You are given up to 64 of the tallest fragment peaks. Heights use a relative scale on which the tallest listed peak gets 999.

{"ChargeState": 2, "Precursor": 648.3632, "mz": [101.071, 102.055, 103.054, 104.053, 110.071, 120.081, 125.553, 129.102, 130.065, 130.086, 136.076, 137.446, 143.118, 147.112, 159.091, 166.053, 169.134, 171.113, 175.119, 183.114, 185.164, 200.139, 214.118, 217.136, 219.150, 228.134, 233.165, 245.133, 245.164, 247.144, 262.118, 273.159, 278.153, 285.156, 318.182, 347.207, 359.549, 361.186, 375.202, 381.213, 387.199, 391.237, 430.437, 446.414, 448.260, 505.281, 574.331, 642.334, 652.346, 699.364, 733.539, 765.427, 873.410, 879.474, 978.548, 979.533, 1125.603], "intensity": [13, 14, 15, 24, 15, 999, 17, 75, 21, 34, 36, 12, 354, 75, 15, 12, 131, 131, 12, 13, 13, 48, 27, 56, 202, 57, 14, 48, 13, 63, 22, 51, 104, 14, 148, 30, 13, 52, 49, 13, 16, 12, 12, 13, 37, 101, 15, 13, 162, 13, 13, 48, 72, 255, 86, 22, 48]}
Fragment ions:
147.112  y1
278.153  y2
391.237  y3
448.260  y4
505.281  y5
652.346  y6
765.427  y7
879.474  y8
978.548  y9
1125.603  y10
171.113  b2
318.182  b3
129.102  y1-H2O
130.086  y1-NH3
143.118  a2
200.139  int NI-CO
214.118  int VN
217.136  int IM-CO
219.150  int FV-CO
228.134  int NI
245.133  int IM
247.144  int FV
262.118  int FGG
361.186  int FVN
375.202  int NIF
104.053  imm. M
120.081  imm. F
Possible sequences:
#1 GIFVNIFGGIMK	confident, 99%
Formula: C62H98N14O14S; Theoretical neutral mass: 1294.7108 Da; Error: +0.8 ppm; Explained intensity: 83%; Backbone bonds with an ion: 10 of 11; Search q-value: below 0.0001; Protein match: Succinate--CoA ligase [ADP-forming] subunit beta (sucC, P80886); Residues: 313-324; Protein's organism: Bacillus subtilis; Observed mass: 1294.712 Da; Residues whose order the peaks leave open: G1-I2

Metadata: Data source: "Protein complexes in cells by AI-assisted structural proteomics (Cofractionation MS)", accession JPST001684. Origin (species): Bacillus subtilis subsp. subtilis str. 168. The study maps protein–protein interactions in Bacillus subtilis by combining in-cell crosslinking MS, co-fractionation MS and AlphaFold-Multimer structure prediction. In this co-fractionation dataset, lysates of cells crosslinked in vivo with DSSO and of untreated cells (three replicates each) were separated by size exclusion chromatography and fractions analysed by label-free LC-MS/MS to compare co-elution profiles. Experimental condition: strain: 168. The proteins had been digested by trypsin. Mass spectrometer: Q Exactive.